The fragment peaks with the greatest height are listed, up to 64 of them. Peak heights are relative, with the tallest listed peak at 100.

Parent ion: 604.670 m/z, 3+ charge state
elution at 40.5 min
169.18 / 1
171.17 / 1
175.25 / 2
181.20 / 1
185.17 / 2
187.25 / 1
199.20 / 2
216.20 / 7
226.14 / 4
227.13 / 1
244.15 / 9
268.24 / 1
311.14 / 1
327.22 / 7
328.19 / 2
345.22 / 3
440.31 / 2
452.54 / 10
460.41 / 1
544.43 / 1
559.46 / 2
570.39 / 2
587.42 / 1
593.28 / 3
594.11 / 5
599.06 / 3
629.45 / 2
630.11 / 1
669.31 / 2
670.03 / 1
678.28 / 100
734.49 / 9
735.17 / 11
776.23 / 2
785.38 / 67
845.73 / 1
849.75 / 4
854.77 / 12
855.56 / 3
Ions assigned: 594.11 = y10++, 678.28 = y12++, 452.54 = y12+++, 734.49 = y13++, 785.38 = y14++, 849.75 = y15++, 244.15 = b2, 345.22 = b3, 226.14 = b2-H2O, 327.22 = b3-H2O, 440.31 = b4-H2O, 216.20 = a2
Best candidate: NETIPAVVLLSEQSRR (almost certain, 99%)
Elemental formula: C77H134N24O26
Monoisotopic mass: 1810.9901 Da
Explained intensity: 78%
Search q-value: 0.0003
Neutral mass: 1810.988 Da

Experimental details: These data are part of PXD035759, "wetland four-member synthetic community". Recorded for this sample: organism: Ruminiclostridium cellulolyticum + Desulfovibrio vulgaris + Methanospirillum hungatei + Methanosaeta concilii; strain: H10 + Hildenborough + JF-1 + GP6; material: cells (quad-culture cell pellet); medium: modified VM medium with 10 g/L cellulose. Proteins were cut into peptides with trypsin. These are HCD spectra acquired on LTQ Orbitrap Elite. Low-resolution MS/MS; allow 0.5 m/z on fragment masses.